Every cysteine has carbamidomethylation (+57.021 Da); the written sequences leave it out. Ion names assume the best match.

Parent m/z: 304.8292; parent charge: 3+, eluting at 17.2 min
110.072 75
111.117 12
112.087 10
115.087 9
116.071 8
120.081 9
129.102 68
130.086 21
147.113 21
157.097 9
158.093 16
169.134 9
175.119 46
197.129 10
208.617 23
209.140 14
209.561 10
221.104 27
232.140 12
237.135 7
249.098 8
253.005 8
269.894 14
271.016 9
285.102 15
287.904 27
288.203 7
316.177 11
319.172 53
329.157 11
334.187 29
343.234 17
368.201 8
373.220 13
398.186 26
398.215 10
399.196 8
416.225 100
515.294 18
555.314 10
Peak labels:
175.12	y1
232.14	y2
319.17	y3
416.23	y4
208.62	y4++
515.29	y5
398.19	b3
158.09	y1-NH3
398.22	y4-H2O
399.20	y4-NH3
197.13	b2-CH4SO
334.19	b3-CH4SO
209.14	int(HV-CO)
237.14	int(HV)
285.10	int(M[+15.9949]H)
110.07	imm. H
112.09	imm. R-NH3
What it could be: {"LM[+15.9949]HVPSGR": "high"}
Calculated monoisotopic mass: 911.4647 Da
Precursor error: +1.1 ppm
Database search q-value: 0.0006

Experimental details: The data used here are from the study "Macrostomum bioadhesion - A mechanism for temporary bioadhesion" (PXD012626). The sample material stems from Macrostomum lignano. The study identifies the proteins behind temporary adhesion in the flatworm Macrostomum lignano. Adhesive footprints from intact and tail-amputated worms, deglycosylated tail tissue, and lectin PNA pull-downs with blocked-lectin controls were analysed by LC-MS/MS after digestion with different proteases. Experimental condition: strain: DV1. Protease: trypsin. Instrument: Q Exactive; fragmentation: HCD.